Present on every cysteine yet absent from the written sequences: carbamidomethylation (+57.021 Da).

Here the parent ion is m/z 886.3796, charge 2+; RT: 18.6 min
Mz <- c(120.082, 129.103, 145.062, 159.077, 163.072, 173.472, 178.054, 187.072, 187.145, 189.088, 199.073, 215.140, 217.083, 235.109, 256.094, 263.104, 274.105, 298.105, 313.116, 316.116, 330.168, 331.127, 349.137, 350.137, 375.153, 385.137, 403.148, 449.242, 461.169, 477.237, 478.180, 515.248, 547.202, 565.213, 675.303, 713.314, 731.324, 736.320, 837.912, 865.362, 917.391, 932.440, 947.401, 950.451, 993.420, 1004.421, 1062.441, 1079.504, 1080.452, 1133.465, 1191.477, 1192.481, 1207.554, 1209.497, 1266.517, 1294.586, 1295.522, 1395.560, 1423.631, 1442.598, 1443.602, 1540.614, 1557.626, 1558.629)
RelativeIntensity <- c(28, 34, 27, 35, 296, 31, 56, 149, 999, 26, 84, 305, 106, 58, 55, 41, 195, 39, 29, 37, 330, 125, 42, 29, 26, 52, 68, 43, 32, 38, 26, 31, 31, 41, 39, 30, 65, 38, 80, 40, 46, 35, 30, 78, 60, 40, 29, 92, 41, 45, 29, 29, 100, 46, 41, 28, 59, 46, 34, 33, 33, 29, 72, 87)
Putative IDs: {"TIDFSEKEEQSEGESG": 0.99}
PTMs: none
Precursor mass error: +0.8 ppm
Share of listed intensity explained: 80%
Bonds covered: 9 of 15
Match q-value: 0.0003
Protein: 4Fe-4S ferredoxin (KsCSTR_40350, Q1Q7P0)
Protein positions: 9-24
Protein's organism: Kuenenia stuttgartiensis
Measured neutral mass: 1770.745 Da
Residues the ladder does not order: T1-I2, S5-E8, G13-E14, S15-G16
Matched peaks:
187.145,a2+
330.168,b3+
215.140,b2+
163.072,y2+
274.105,y3-H2O+
187.072,EG internal
331.127,y4-H2O+
217.083,SE internal
1207.554,b10+
1079.504,b9+
1558.629,y14+ isotope
199.073,SE-H2O internal
950.451,b8+
1557.626,y14+
403.148,SEGE internal
1295.522,y12+
235.109,FS internal
449.242,a4+
349.137,y4+
565.213,y6+
263.104,DF internal
298.105,EGE-H2O internal
675.303,b6-H2O+
477.237,b4+
316.116,EGE internal
159.077,EG-CO internal
932.440,b8-H2O+
1423.631,b12+
1443.602,y13+ isotope
1442.598,y13+
547.202,y6-H2O+
515.248,KEEQ internal
350.137,DFS internal
1192.481,y11-NH3+ isotope
1191.477,y11-NH3+
1294.586,b11+
120.082,imm. F
145.062,y2-H2O+
189.088,SE-CO internal
478.180,y5+

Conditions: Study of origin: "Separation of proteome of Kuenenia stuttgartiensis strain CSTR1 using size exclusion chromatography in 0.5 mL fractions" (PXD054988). Species: Candidatus Kuenenia stuttgartensis. Cell extract of the anammox bacterium Kuenenia stuttgartiensis strain CSTR1 was separated by size exclusion chromatography into 0.5 mL fractions. Each fraction and the crude extract were analysed by shotgun proteomics to map protein elution profiles. Enzyme used for proteolysis: trypsin. Mass spectrometer: Orbitrap Fusion. Fragmentation method: HCD.